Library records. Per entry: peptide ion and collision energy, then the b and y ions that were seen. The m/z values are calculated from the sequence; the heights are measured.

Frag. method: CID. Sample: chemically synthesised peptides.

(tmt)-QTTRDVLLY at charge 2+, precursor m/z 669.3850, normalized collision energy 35
295.165 <5.00%> = y2+
358.229 <8.00%> = b1+
408.249 <3.00%> = y3+
416.230 <46.00%> = b5++
459.276 <2.00%> = b2+
465.764 <14.00%> = b6++
522.306 <56.01%> = b7++
560.324 <3.00%> = b3+
578.848 <100.00%> = b8++
778.446 <2.00%> = y6+
831.452 <4.00%> = b5+
879.493 <3.00%> = y7+
930.521 <4.00%> = b6+
980.541 <10.00%> = y8+
1043.605 <13.00%> = b7+
1156.689 <3.00%> = b8+

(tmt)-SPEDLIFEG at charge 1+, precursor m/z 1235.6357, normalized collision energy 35
465.234 <2.08%> = y4+
543.298 <10.42%> = b3+
578.318 <15.62%> = y5+
658.325 <100.00%> = b4+
693.345 <3.12%> = y6+
771.409 <69.78%> = b5+
822.388 <4.17%> = y7+
884.493 <95.85%> = b6+
919.441 <11.46%> = y8+
1031.561 <58.35%> = b7+
1160.604 <77.10%> = b8+

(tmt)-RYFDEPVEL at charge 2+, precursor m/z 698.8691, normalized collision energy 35
261.145 <1.00%> = y2+
386.271 <2.00%> = b1+
406.219 <31.01%> = b4++
457.266 <8.00%> = y4+
470.740 <22.00%> = b5++
519.266 <13.00%> = b6++
549.335 <1.00%> = b2+
568.801 <45.00%> = b7++
586.308 <21.00%> = y5+
633.322 <100.00%> = b8++
811.430 <41.99%> = b4+
940.473 <15.00%> = b5+
1136.594 <9.00%> = b7+
1265.636 <1.00%> = b8+

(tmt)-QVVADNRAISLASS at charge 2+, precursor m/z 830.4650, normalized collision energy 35
358.229 <17.00%> = b1+
457.297 <14.00%> = b2+
506.790 <3.00%> = b7++
542.309 <5.00%> = b8++
556.366 <13.00%> = b3+
598.851 <9.00%> = b9++
627.403 <9.00%> = b4+
642.367 <20.00%> = b10++
651.854 <13.00%> = y13++
698.909 <25.00%> = b11++
734.428 <50.00%> = b12++
742.430 <100.00%> = b5+
777.944 <79.00%> = b13++
804.457 <2.00%> = y8+
856.473 <3.00%> = b6+
918.500 <83.98%> = y9+
1012.574 <2.00%> = b7+
1033.527 <4.00%> = y10+
1083.611 <1.00%> = b8+
1104.564 <10.00%> = y11+
1196.695 <5.00%> = b9+
1203.633 <12.00%> = y12+
1283.727 <1.00%> = b10+
1302.701 <12.00%> = y13+
1396.811 <1.00%> = b11+

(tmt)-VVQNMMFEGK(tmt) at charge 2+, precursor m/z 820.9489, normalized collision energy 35
329.239 <56.01%> = b1+
376.276 <14.00%> = y1+
428.307 <42.99%> = b2+
433.297 <87.01%> = y2+
556.366 <37.01%> = b3+
562.340 <32.01%> = y3+
656.833 <1.00%> = y9++
670.409 <49.00%> = b4+
709.408 <60.99%> = y4+
801.449 <50.98%> = b5+
840.449 <58.01%> = y5+
932.490 <48.00%> = b6+
971.489 <48.00%> = y6+
1079.558 <31.01%> = b7+
1085.532 <62.99%> = y7+
1208.600 <66.99%> = b8+
1213.591 <56.98%> = y8+
1265.622 <11.00%> = b9+
1312.659 <100.00%> = y9+

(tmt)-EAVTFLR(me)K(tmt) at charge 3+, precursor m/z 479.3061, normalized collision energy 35
188.642 <2.00%> = y1++
330.242 <3.00%> = y3++
359.213 <10.00%> = b1+
376.276 <54.00%> = y1+
403.776 <3.00%> = y4++
430.250 <8.00%> = b2+
503.834 <4.00%> = y6++
529.318 <34.01%> = b3+
530.821 <24.00%> = b7++
539.353 <100.00%> = y7++
630.366 <27.00%> = b4+
777.434 <27.00%> = b5+
890.518 <10.00%> = b6+
907.593 <2.00%> = y5+